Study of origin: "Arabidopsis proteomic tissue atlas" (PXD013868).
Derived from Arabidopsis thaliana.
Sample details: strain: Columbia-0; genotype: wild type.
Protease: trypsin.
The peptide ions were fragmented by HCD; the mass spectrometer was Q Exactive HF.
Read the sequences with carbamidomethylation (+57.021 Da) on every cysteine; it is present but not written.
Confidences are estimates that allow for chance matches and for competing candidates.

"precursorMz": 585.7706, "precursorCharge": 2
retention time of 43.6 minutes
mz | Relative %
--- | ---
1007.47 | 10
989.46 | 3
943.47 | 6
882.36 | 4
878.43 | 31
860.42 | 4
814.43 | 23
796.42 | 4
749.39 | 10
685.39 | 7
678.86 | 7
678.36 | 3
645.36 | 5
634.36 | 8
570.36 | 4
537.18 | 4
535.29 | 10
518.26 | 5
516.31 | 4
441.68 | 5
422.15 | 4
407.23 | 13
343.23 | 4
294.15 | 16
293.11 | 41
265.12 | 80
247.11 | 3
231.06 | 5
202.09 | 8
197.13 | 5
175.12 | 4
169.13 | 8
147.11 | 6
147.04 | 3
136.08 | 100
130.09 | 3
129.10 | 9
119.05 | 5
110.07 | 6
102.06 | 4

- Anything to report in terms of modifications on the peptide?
  Yes, as follows: oxidation on M8.

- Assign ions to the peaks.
  y1	147.11
y2	294.15
y3	407.23
y4	535.29
y5	634.36
y6	749.39
y7	878.43
y8	1007.47
b2	293.11
b3	422.15
b4	537.18
y1-H2O	129.10
y1-NH3	130.09
y3-CH4SO	343.23
y4-NH3	518.26
y5-CH4SO	570.36
y6-CH4SO	685.39
y7-CH4SO	814.43
y7-H2O	860.42
y8-CH4SO	943.47
y8-H2O	989.46
a2	265.12
imm. E	102.06
imm. Y	136.08

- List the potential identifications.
  YEEDVQLM[+15.9949]K (99%)

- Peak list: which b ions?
  b2, b3 and b4.

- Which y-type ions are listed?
  y1, y2, y3, y4, y5, y6, y7 and y8.

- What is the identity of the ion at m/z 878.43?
  m/z 878.43 is assigned as y7, that is, the last 7 residues (EDVQLMK), charge 1+.